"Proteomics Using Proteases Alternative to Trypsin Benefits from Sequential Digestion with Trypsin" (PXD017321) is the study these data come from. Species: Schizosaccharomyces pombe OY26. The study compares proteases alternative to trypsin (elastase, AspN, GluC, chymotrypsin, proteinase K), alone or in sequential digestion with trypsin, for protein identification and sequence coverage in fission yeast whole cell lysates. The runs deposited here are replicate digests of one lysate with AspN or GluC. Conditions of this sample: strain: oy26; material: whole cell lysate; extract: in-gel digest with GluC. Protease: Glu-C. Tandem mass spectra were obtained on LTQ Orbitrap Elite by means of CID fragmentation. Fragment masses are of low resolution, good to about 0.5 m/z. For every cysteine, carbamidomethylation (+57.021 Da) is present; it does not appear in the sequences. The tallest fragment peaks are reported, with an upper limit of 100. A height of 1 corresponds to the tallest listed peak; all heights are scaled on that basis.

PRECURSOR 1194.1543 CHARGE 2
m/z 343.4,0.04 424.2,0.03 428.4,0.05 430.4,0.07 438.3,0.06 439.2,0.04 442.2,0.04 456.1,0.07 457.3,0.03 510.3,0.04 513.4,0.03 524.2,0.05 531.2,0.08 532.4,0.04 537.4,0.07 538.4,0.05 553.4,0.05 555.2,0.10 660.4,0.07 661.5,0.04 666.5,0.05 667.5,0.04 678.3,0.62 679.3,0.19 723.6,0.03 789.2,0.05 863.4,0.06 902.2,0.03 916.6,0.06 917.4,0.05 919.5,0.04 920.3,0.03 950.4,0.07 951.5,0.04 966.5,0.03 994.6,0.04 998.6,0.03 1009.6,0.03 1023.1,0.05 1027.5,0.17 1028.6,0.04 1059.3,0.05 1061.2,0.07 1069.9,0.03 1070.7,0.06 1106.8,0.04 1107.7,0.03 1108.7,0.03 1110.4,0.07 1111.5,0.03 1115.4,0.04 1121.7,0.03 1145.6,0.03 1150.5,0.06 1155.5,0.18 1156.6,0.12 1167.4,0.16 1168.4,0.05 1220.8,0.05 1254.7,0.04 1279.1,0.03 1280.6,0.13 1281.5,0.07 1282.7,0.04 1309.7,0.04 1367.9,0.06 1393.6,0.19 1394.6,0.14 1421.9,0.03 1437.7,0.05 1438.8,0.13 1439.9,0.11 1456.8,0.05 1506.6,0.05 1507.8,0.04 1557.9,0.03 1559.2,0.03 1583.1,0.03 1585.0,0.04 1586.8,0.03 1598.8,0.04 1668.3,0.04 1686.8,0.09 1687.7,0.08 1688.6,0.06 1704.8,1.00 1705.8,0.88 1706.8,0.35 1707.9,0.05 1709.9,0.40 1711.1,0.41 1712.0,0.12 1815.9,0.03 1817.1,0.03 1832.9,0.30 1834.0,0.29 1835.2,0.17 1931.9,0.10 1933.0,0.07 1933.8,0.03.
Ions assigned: b5-18 (438.3); b5 (456.1); y4 (524.2); b6 (555.2); b7-17 (666.5); y6 (678.3); y6 isotope (679.3); y7-17 (789.2); y9 (950.4); y9 isotope (951.5); b10 (994.6); y19^2 (1023.1); y10 (1110.4); y10 isotope (1111.5); y11 (1167.4); y11 isotope (1168.4); b12 (1220.8); y12 (1280.6); y12 isotope (1281.5); y13 (1393.6); y13 isotope (1394.6); b14 (1437.7); y14 (1506.6); y16-18 (1686.8); y16 (1704.8); y16 isotope (1705.8); b17 (1709.9); b17 isotope (1711.1); y17-17 (1815.9); y17-17 isotope (1817.1); y17 (1832.9); y17 isotope (1834.0); y18 (1931.9); y18 isotope (1933.0)
Candidates:
1) SAIALVKPTILLGCSGQPGKFTE (confidence 99%)
Mods: only the fixed ones | Molecular formula: C107H179N27O32S | Monoisotopic mass: 2386.2930 Da | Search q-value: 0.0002 | Taxon: Schizosaccharomyces pombe | Residues the ladder does not order: S1-A4, P8-T9, S15-Q17, P18-G19, K20-E23